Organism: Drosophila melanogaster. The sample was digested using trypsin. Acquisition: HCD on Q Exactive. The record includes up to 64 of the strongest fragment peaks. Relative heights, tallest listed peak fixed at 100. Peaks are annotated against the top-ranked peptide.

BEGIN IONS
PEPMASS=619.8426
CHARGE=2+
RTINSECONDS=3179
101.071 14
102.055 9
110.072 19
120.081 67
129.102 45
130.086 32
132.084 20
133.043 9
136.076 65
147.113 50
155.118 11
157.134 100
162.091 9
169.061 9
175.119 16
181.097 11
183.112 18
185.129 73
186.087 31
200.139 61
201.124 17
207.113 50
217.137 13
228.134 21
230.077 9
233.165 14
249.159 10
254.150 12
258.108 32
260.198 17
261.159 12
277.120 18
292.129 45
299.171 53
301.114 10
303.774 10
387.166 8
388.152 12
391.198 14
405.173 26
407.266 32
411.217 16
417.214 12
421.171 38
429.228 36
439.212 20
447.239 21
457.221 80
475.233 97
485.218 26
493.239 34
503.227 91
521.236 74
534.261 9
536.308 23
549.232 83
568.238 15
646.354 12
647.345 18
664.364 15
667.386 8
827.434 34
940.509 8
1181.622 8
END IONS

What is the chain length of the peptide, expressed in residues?
Length: 10 residues.

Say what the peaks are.
imm(Q): 101.071
imm(E): 102.055
imm(F): 120.081
y(1)-H2O: 129.102
y(1)-NH3: 130.086
imm(Y): 136.076
y(1): 147.113
a(2): 157.134
b(2): 185.129
y(2): 260.198
b(3): 299.171
int NLY: 391.198
y(3): 407.266
int YQE: 421.171
y(4): 536.308
int YQEF: 568.238
y(5)-H2O: 646.354
y(5)-NH3: 647.345
y(5): 664.364
y(6): 827.434
y(7): 940.509

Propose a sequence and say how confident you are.
  LANLYQEFIK - almost certain, 99%